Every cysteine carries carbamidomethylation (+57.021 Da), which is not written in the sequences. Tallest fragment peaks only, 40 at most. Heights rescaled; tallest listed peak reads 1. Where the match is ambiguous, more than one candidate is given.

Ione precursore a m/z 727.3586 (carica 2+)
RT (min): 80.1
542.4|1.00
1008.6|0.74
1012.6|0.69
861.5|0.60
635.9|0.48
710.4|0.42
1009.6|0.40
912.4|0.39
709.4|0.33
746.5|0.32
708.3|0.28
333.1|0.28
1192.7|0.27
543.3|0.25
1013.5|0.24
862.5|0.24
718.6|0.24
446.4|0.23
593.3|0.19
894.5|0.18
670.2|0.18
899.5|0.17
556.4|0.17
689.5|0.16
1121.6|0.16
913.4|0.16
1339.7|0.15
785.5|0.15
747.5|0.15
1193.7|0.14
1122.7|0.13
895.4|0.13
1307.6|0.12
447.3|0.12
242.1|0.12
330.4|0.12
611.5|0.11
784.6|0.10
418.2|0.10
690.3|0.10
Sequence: TCALFDGFPAQVK 0.99
Monoisotopic mass: 1452.7071 Da
Mass error: -3.1 ppm
Cleavages seen: 8 of 12
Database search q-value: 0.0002
Measured neutral mass: 1452.703 Da
Residues the ladder does not order: T1-C2, P9-V12
Peak labels: y5 = 542.4; y6 = 689.5; y7 = 746.5; y8 = 861.5; y9 = 1008.6; y10 = 1121.6; y11 = 1192.7; b3 = 333.1; b4 = 446.4; b5 = 593.3; b6 = 708.3; b8 = 912.4; b12 = 1307.6; b8-H2O = 894.5; a4 = 418.2; precursor-H2O^2 = 718.6; y5 13C = 543.3; y7 13C = 747.5; y8 13C = 862.5; b8-H2O 13C = 895.4; b8 13C = 913.4; y10 13C = 1122.7; y11 13C = 1193.7

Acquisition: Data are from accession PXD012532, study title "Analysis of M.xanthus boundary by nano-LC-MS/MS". The biological material was derived from Myxococcus xanthus DK 1622. Recorded for this sample: strain: DK1622; material: colony cells from interaction zone; medium: CTT agar (1.5%); pairing: wild type with wild type (non-boundary); genotype: wild type. The peptides come from proteins digested with trypsin. Spectra were acquired by CID fragmentation; the instrument was LTQ Orbitrap Velos. Fragments were measured at unit resolution, so match them within 0.5 m/z.